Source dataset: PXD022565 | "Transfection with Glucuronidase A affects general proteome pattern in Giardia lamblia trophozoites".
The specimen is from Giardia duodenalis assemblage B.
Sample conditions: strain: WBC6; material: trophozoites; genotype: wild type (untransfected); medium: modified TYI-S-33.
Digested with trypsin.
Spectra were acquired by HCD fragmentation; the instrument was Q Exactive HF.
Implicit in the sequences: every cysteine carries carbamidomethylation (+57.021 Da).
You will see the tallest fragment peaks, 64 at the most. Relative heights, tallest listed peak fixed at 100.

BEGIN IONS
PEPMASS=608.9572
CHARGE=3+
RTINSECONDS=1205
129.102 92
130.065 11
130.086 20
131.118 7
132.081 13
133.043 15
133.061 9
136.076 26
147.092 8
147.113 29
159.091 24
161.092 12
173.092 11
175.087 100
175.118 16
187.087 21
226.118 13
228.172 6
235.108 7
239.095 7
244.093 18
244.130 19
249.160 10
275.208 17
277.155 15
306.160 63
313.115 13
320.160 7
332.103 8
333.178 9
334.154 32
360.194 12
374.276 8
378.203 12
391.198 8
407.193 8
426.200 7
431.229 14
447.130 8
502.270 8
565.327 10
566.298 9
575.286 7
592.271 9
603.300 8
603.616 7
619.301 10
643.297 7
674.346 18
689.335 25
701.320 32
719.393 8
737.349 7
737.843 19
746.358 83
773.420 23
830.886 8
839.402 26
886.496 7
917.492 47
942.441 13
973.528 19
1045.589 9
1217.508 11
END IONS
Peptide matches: {"FWNGCDKPTSEEVKK": "99%"}
Modifications: only the fixed ones; Elemental formula: C80H121N21O26S; Precursor mass error: -0.8 ppm; Matched intensity: 47%; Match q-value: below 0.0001
Fragment ions:
y1-H2O+	129.102
y1-NH3+	130.086
imm C(cam)	133.043
y1+	147.113
imm W	159.091
y2+	275.208
a2+	306.160
int NGC	332.103
b2+	334.154
y3+	374.276
int NGCD	447.130
int PTSEEV	643.297
y12++	689.335
y6+	719.393
y13-H2O++	737.349
y13-NH3++	737.843
y13++	746.358
y14++	839.402
y8+	917.492
y9+	1045.589